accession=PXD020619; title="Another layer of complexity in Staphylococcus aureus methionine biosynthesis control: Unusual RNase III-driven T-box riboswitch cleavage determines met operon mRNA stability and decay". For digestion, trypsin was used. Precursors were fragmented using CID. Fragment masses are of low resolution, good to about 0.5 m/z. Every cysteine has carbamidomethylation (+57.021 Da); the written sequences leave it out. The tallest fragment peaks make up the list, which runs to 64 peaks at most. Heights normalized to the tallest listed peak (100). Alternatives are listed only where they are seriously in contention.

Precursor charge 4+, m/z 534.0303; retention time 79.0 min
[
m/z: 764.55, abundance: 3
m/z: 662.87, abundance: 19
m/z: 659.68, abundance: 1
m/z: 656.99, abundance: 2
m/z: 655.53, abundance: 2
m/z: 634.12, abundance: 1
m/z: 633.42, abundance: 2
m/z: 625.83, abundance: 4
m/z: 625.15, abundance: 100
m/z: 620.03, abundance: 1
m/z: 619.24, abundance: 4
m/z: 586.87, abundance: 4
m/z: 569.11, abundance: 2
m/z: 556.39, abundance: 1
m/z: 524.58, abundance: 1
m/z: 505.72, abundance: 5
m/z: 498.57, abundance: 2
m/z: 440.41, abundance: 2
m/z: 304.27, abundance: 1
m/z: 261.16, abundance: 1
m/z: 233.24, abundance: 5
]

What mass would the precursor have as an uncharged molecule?
Using (m/z − 1.00728) × 4, the mass is 2132.092 Da.

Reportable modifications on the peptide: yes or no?
Yes, it carries a heavy SILAC label on K7 and a heavy SILAC label on R18.

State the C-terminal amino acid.
Residue: arginine (R).

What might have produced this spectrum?
FIDNELK[+8.0142]EASVSHVEIER[+10.0083] (confidence 0.99)

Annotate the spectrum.
233.24 → a2
505.72 → y13^3
586.87 → y15^3
619.24 → b5
625.15 → y16^3

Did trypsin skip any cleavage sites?
No missed sites.

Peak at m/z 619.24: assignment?
m/z 619.24 is assigned as b5, that is, the first 5 residues (FIDNE), charge 1+.

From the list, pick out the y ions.
y13, y15 and y16.

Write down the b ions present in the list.
b5.